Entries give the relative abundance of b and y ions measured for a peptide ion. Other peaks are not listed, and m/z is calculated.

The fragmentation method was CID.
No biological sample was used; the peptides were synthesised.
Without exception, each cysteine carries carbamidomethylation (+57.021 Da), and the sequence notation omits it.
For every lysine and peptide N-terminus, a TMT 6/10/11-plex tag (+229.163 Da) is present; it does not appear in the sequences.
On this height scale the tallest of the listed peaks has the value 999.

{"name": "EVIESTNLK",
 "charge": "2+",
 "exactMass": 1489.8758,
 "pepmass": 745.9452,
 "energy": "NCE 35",
 "mz_array": [791.482,920.525,458.281,1033.609,700.408,359.213,571.365,1132.677,376.276,1115.615,704.450,1002.531,603.403,489.360,787.440,888.488],
 "intensity_array": [999,889,859,859,829,779,669,589,460,380,310,310,290,260,230,130],
 "assignment": ["y5","y6","b2","y7","b4","b1","b3","y8","y1","b8","y4","b7","y3","y2","b5","b6"]}

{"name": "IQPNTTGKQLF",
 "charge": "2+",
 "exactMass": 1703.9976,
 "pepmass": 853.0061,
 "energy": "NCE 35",
 "mz_array": [1234.699,713.925,770.467,471.313,343.254,821.508,649.895,1362.758,922.556,682.409,1023.604,1137.646,884.504,764.487,783.456,941.525,1298.783,461.782,568.366,617.853],
 "intensity_array": [999,699,539,529,290,260,220,200,100,70,70,70,50,40,40,30,20,10,10,10],
 "assignment": ["y9","b9(2+)","b10(2+)","b2","b1","y5","b8(2+)","y10","y6","b4","y7","y8","b6","y4","b5","b7","b8","y6(2+)","b3","y9(2+)"]}

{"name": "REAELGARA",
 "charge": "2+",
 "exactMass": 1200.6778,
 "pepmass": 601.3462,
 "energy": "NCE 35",
 "mz_array": [556.822,487.299,715.394,344.193,687.378,816.421,515.314,386.271,586.351,956.536,478.772,616.341,358.200,374.215,443.253,828.478,246.156,414.742,885.499],
 "intensity_array": [999,549,420,150,150,150,140,120,70,60,50,30,20,20,20,20,10,10,10],
 "assignment": ["b8(2+)","y5","b4","y7(2+)","y7","y8","b2","b1","b3","b7","b7(2+)","y6","b4(2+)","y4","b6(2+)","b5","y2","b5(2+)","b6"]}

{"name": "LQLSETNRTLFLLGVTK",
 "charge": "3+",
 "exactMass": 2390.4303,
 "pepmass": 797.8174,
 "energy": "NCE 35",
 "mz_array": [633.413,1025.099,958.064,746.497,880.019,1119.734,477.323,766.935,823.477,961.070,908.530,376.276,693.401,586.335,904.528,576.392,471.313,1008.588,343.254,859.581,584.397,1006.650,671.429,861.012,1220.782,800.472,1015.562,901.519,636.859,610.894,745.966,688.945,1759.031,1532.863,1645.948,373.752,1385.795,1816.053,1272.711,1915.121],
 "intensity_array": [999,759,599,579,579,470,450,420,400,380,320,240,230,210,210,200,190,190,180,180,160,160,150,120,120,110,110,80,70,50,50,40,40,30,30,20,20,20,10,10],
 "assignment": ["y4","y16(2+)","b15(2+)","y5","b13(2+)","y8","y2","b11(2+)","b12(2+)","y15(2+)","b14(2+)","y1","b10(2+)","b8(2+)","y14(2+)","y3","b2","b16(2+)","b1","y6","b3","y7","b4","y13(2+)","y9","b5","b7","b6","b9(2+)","y9(2+)","y11(2+)","y10(2+)","b13","b11","b12","y5(2+)","b10","b14","b9","b15"]}

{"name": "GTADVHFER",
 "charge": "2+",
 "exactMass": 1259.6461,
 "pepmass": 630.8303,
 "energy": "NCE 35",
 "mz_array": [574.303,687.357,1086.542,405.719,673.372,543.775,810.431,487.738,588.289,479.253,957.499,388.239,451.230,459.276,873.421,287.192,802.384,974.469,304.162,344.182],
 "intensity_array": [999,939,190,120,120,90,90,80,60,50,40,30,30,30,30,20,20,20,10,10],
 "assignment": ["b4","y5","b8","b6(2+)","b5","b8(2+)","b6","y8(2+)","y4","b7(2+)","b7","b2","y3","b3","y7","b1","y6","y8","y2","y5(2+)"]}

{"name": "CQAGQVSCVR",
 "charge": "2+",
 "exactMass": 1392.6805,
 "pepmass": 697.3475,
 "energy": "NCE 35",
 "mz_array": [774.377,873.445,876.436,1004.494,805.398,518.259,589.297,390.201,960.477,521.250,1219.576,646.318,620.318,1120.508,748.377,434.218,274.187,310.663,502.751],
 "intensity_array": [999,659,629,599,579,529,490,420,320,280,270,240,220,210,100,80,60,10,10],
 "assignment": ["b5","b6","y8","y9","y7","b2","b3","b1","b7","y4","b9","b4","y5","b8","y6","y3","y2","y5(2+)","y9(2+)"]}